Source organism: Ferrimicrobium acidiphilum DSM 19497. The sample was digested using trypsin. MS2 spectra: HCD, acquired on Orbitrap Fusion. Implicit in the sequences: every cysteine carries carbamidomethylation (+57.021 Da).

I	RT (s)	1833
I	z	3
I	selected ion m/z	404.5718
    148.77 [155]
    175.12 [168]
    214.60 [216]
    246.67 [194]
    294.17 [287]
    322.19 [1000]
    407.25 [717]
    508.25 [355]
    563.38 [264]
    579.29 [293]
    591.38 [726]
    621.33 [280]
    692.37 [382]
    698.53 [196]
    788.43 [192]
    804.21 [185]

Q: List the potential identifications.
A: RHLLALADFR (99%)

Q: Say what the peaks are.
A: 175.12 [y1] | 294.17 [b2] | 322.19 [y2] | 407.25 [b3] | 508.25 [y4] | 563.38 [a5] | 591.38 [b5] | 621.33 [y5] | 692.37 [y6] | 788.43 [y7-17]

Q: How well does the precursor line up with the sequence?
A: m/z calculated: 404.5718. Resulting error: +0.1 ppm.

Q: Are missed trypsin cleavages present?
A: The count is 1, after R1.

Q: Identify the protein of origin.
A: Aminopeptidase (pepN, A0A0D8FXE1), residues 716 to 725.

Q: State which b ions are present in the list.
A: b2, b3 and b5.